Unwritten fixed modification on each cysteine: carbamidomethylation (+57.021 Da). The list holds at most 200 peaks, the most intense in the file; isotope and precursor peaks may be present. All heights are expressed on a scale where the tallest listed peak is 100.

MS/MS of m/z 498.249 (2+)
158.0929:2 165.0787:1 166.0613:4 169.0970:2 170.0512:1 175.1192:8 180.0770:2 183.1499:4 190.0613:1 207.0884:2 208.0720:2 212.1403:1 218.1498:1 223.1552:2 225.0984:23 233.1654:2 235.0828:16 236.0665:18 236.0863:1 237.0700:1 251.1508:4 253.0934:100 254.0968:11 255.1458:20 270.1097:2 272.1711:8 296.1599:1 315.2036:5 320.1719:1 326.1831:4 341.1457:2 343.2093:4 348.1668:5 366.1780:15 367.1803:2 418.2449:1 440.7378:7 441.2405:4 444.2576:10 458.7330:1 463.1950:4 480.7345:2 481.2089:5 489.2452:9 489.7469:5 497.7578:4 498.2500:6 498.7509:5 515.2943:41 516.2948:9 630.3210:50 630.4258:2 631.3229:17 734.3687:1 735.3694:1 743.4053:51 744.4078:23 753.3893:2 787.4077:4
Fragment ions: 158.09 = y1-NH3, 169.10 = internal-AP, 175.12 = y1, 223.16 = internal-HL-CO, 225.10 = a2, 235.08 = b2-H2O, 236.09 = b2-H2O+i, 251.15 = internal-HL, 253.09 = b2, 254.10 = b2+i, 255.15 = y2-NH3, 272.17 = y2, 326.18 = y3-NH3, 343.21 = y3, 348.17 = b3-H2O, 366.18 = b3, 367.18 = b3+i, 440.74 = y8²⁺, 441.24 = y8²⁺+i, 444.26 = y4, 463.20 = b4-H2O, 481.21 = b4, 489.25 = precursor-H2O²⁺, 489.75 = precursor-H2O²⁺+i, 498.25 = precursor²⁺, 498.75 = precursor²⁺+i, 515.29 = y5, 516.29 = y5+i, 630.32 = y6, 631.32 = y6+i, 743.41 = y7, 744.41 = y7+i
Peptide: DHLDATAPR
Confidence: confident
Calculated mass: 994.4832 Da | Share of listed intensity explained: 87% | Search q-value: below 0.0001 | From protein: Glutamine--tRNA ligase (glnS, Q9I2U8) | Protein positions: 335-343 | Observed mass: 994.483 Da | Residues whose order the peaks leave open: none

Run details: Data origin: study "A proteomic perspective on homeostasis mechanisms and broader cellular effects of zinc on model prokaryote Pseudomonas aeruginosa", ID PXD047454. The sample is from Pseudomonas aeruginosa PAO1. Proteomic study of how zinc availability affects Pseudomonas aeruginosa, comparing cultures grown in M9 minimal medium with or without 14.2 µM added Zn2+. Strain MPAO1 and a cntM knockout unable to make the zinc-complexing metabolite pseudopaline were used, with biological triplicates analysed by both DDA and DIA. Conditions of this sample: material: cells; medium: M9 minimal medium; time: 16 h (mid-log phase). Protein digestion was performed with trypsin. Instrument = Q Exactive.